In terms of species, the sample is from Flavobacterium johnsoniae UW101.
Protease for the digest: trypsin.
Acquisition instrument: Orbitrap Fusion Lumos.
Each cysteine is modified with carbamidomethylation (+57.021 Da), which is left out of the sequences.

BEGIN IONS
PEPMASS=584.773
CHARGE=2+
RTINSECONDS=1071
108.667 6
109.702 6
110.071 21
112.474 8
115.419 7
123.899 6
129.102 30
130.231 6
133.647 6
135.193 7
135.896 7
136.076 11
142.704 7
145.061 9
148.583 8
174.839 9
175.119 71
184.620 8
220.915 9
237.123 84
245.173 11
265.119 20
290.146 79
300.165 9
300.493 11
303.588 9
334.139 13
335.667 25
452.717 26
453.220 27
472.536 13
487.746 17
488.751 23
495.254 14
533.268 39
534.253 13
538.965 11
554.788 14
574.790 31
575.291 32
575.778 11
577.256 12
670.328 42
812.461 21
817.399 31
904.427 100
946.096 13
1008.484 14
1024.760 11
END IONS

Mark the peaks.
y1 +R (175.119), y2 +D (290.146), y4 +KD (533.268), y5 +H (670.328), y5++ (335.667), y6 +F (817.399), y7 +S (904.427), y7++ (452.717), y8++ +Y (534.253), b2 +TY (265.119), b3-H2O (334.139), a2 (237.123), imm. H (110.071), imm. Y (136.076), y7++ iso1 (453.220)

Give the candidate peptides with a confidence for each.
#1 TYSFHKDDR	very strong

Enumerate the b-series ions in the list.
b2.